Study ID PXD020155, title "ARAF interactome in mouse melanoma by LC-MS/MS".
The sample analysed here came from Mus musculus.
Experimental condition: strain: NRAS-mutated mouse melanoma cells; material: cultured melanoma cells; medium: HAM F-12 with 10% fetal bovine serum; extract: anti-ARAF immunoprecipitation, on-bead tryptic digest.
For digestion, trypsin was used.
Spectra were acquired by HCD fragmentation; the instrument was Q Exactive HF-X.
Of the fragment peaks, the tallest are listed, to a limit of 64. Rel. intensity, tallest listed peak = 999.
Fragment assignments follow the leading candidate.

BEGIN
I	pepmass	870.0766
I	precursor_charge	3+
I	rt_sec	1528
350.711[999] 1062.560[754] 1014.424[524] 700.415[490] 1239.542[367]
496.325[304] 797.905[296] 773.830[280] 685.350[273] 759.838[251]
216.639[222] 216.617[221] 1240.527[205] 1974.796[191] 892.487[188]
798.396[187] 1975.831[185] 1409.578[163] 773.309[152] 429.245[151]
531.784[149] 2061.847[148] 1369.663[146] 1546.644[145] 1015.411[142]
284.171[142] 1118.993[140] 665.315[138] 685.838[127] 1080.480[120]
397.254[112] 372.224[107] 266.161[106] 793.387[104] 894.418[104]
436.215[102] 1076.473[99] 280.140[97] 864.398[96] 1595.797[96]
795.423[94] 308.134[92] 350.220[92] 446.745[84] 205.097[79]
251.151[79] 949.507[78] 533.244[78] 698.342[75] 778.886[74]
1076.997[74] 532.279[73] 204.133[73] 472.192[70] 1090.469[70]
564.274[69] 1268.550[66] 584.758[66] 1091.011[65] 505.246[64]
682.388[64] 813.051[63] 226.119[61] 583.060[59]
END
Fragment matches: 1062.560 is y12, 1014.424 is b11, 1239.542 is b14, 797.905 is y18^2, 773.830 is b17^2, 685.350 is y15^2, 892.487 is y10, 1409.578 is b16, 773.309 is b8, 531.784 is y12^2, 1369.663 is y15, 1546.644 is b17, 864.398 is precursor-NH3^3, 795.423 is y9, 308.134 is int(P(ox)GH), 446.745 is y10^2, 949.507 is y11, 533.244 is int(PGAP(ox)GH), 204.133 is y2, 472.192 is b10^2, 584.758 is b13^2, 226.119 is int(GAP)
Likeliest peptide: GDRGENGSP(ox)GAPGAP(ox)GHP(ox)GPPGPVGPSGK, 35%